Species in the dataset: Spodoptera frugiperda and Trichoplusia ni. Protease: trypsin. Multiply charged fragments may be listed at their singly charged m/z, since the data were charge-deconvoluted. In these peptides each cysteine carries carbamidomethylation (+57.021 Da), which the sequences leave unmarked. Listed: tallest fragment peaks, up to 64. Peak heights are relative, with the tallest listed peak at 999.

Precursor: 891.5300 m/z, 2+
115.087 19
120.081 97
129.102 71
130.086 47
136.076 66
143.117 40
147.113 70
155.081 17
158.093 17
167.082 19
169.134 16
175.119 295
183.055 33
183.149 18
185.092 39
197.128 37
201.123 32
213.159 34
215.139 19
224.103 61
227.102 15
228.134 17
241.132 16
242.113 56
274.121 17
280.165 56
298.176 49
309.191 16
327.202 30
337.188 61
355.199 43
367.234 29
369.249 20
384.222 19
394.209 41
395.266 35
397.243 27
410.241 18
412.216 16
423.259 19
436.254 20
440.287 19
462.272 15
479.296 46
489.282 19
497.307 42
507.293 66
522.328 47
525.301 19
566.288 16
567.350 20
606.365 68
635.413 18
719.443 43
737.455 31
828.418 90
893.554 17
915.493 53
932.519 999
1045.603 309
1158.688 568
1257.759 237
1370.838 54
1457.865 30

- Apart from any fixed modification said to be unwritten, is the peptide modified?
  Modifications to report: none.

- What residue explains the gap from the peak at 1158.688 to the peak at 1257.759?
  The gap amounts to 99.071; the matching residue is valine (V) at residue mass 99.068.

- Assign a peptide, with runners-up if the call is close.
  GLGPSLVLIPVGLYLDR
Match confidence: 99%

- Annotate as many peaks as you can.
  136.08: Imm-Y
143.12: a2
155.08: int. GP
158.09: y1-NH3
167.08: int. PS-H2O
169.13: int. PV-CO
175.12: y1
185.09: int. PS
197.13: int. PV
201.12: int. SL
213.16: int. LV
224.10: int. GPS-H2O
228.13: b3
242.11: int. GPS
280.17: int. PSL-H2O
298.18: int. PSL
355.20: int. LGPS
367.23: int. IPVG
384.22: a5
394.21: b5-H2O
397.24: int. PSLV
412.22: b5
497.31: a6
507.29: b6-H2O
525.30: b6
566.29: y4
606.37: b7-H2O
719.44: b8-H2O
737.46: b8
915.49: y8-NH3
932.52: y8
1045.60: y9
1158.69: y10
1257.76: y11
1370.84: y12
1457.87: y13

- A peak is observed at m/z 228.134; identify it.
  m/z 228.134: b3, the first 3 residues (GLG), charge 1+.

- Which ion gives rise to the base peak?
  The peak at m/z 932.519 is the ion y8, which here means the last 8 residues (PVGLYLDR), charge 1+.

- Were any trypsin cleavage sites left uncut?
  No.